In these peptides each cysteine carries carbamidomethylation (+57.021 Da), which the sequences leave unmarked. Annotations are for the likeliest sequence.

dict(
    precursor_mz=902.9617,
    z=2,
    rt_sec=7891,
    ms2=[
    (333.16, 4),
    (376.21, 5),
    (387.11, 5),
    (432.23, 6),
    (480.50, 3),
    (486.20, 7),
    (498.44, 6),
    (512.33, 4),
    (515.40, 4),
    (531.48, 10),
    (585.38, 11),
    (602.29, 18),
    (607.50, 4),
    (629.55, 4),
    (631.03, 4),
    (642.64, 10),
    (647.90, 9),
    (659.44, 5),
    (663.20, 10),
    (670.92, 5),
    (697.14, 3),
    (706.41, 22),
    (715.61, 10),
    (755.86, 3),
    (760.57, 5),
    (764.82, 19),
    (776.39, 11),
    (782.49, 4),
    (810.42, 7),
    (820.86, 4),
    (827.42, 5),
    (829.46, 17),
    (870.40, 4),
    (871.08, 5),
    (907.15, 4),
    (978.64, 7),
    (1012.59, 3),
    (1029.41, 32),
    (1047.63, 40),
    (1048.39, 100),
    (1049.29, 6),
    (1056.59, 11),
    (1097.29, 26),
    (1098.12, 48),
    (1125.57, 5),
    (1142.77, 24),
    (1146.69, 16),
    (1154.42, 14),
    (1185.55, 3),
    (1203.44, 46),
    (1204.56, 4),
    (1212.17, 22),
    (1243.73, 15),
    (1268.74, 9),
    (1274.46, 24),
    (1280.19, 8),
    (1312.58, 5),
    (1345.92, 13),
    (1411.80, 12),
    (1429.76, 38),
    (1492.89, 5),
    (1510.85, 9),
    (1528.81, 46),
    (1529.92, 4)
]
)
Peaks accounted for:
376.21: y3 +VEE
663.20: y6 +TSV
776.39: y7 +I
978.64: y9 +AM
1146.69: y11 +PA
1203.44: y12 +G
1274.46: y13 +A
1345.92: y14 +A
1492.89: y15 +F
531.48: b5
602.29: b6 +A
659.44: b7 +G
827.42: b9 +PA
1029.41: b11 +AM
1142.77: b12 +I
1243.73: b13 +T
1429.76: b15 +SV
1528.81: b16 +V
1185.55: y12-H2O
585.38: b6-NH3
810.42: b9-NH3
1012.59: b11-NH3
1125.57: b12-NH3
1312.58: b14-H2O
1411.80: b15-H2O
1510.85: b16-H2O
432.23: a4
870.40: a10
1204.56: y12+i
1529.92: b16+i
Proposed peptide: VVNFAAGPAAMITSVVEE
Probability correct: 0.99
Mods: none
Share of listed intensity explained: 47%
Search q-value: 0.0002
Protein: Putative phosphoserine aminotransferase (SPAC1F12.07, Q10349)
Location: 7-24
Protein's organism: Schizosaccharomyces pombe
Precursor neutral mass: 1803.909 Da
Stretches of unproven order: V1-N3, P8-A9, A10-M11, S14-V15

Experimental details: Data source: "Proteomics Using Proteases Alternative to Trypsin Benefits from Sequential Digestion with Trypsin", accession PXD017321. In terms of species, the sample is from Schizosaccharomyces pombe OY26. Conditions of this sample: strain: oy26; material: whole cell lysate; extract: in-gel digest with GluC. Protein digestion was performed with Glu-C. Mass spectrometer: LTQ Orbitrap Elite. Fragmentation method: CID. Expect fragment mass errors of up to 0.5 m/z.